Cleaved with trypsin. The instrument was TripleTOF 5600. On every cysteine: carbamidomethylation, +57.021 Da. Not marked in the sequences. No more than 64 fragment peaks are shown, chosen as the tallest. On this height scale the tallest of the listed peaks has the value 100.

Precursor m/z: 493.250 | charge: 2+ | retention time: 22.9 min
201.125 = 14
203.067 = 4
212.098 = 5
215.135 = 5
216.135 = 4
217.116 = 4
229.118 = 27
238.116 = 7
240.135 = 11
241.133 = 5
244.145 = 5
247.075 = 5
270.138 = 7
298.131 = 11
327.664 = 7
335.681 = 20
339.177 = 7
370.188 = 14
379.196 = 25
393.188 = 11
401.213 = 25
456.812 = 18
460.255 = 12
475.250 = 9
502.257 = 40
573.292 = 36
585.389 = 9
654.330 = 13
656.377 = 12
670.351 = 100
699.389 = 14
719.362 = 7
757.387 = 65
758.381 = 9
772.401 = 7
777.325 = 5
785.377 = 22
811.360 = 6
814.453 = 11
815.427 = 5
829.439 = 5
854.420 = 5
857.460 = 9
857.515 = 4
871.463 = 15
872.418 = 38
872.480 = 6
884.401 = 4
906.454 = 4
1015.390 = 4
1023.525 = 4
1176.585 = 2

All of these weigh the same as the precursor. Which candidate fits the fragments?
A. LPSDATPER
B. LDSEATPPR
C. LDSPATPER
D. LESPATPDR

C
Matched b and y ion counts: 4 for A, 6 for B, 9 for C and 1 for D.

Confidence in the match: 99%
Fragment assignments: 201.13 a2 | 203.07 int. DS | 229.12 b2 | 335.68 y6²⁺ | 370.19 y7-H2O²⁺ | 379.20 y7²⁺ | 401.21 y3 | 502.26 y4 | 573.29 y5 | 670.35 y6 | 757.39 y7 | 872.42 y8